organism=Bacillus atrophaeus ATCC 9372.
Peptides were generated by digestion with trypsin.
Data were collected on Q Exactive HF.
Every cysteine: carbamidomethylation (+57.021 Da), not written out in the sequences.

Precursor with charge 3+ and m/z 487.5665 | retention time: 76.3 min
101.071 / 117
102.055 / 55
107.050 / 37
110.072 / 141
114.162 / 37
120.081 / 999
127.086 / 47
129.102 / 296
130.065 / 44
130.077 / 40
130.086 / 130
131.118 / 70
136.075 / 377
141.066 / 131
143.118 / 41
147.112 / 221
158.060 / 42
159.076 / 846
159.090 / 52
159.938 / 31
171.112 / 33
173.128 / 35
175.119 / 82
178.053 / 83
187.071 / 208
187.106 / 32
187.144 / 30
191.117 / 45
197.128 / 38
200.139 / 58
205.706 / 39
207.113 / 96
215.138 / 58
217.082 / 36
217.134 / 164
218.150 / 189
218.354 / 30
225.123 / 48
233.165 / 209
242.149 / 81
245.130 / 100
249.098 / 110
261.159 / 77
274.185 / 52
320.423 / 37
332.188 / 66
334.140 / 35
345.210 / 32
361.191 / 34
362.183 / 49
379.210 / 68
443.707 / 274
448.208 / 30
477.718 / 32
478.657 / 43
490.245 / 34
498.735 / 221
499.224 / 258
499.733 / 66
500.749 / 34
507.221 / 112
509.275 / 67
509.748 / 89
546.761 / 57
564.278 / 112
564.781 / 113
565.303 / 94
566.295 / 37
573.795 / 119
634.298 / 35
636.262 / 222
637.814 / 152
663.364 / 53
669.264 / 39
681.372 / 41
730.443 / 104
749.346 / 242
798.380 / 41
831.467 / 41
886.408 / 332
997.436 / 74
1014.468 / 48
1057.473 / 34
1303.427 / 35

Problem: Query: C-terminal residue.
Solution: K = lysine.

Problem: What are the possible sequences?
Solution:
* DAFLQHIECEAK: very high

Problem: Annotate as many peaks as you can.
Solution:
ion	m/z
immonium Q	101.071
immonium E	102.055
immonium H	110.072
immonium F	120.081
y1-H2O	129.102
y1-NH3	130.086
y1	147.112
a2	159.076
b2	187.071
y2-H2O	200.139
y2	218.150
int. FL-CO	233.165
int. LQ	242.149
int. FL	261.159
b3	334.140
int. LQH	379.210
y7++	443.707
y8-H2O++	498.735
y8-NH3++	499.224
y4	507.221
y9++	564.278
y9++ 13C	564.781
y5	636.262
y10++	637.814
y6	749.346
y7	886.408
y8-NH3	997.436
y8	1014.468

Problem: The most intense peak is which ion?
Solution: The signal at m/z 120.081 corresponds to immonium F, namely the immonium ion of phenylalanine.

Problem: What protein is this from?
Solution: DUF4097 domain-containing protein (BATR1942_15440, A0ABM5M1I2), residues 147 to 158.

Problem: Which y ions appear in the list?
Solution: y1, y2, y4, y5, y6, y7, y8, y9 and y10.